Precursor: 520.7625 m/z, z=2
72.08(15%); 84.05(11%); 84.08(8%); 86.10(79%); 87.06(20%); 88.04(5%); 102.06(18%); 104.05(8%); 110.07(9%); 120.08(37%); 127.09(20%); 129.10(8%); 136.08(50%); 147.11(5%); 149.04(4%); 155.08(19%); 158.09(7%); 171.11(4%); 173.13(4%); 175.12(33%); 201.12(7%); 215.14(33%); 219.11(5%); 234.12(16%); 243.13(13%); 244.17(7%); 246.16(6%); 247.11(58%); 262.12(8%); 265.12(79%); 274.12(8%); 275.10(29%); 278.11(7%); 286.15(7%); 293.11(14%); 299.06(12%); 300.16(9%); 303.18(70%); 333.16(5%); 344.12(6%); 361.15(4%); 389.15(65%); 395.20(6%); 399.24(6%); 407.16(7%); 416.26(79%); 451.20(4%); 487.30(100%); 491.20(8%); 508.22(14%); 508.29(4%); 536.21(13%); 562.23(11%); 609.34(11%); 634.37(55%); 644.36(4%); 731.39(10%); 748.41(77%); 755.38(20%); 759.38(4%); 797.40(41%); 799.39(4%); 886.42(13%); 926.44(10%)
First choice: EYNFALGAR
Probability correct: 99%
Next best: -
Modifications: none
Elemental formula: C47H69N13O14
Matched intensity: 69%
Bond coverage: 7 of 8
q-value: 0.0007
Neutral mass: 1039.510 Da
Stretches of unproven order: E1-Y2
Marked peaks: 175.12: y1, 246.16: y2, 303.18: y3, 416.26: y4, 487.30: y5, 634.37: y6, 748.41: y7, 293.11: b2, 407.16: b3, 158.09: y1-NH3, 286.15: y3-NH3, 399.24: y4-NH3, 731.39: y7-NH3, 275.10: b2-H2O, 389.15: b3-H2O, 536.21: b4-H2O, 102.06: a1, 265.12: a2, 171.11: internal LG, 219.11: internal FA, 234.12: internal NF-CO, 262.12: internal NF, 278.11: internal YN, 333.16: internal NFA, 84.05: E-H2O immonium, 86.10: L/I immonium, 87.06: N immonium, 120.08: F immonium, 136.08: Y immonium

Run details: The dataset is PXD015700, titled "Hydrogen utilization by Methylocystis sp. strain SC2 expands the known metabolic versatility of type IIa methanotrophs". Species: Methylocystis hydrogenophila. The sample: strain: SC2; material: cells. Digest: trypsin. Recorded on Q Exactive.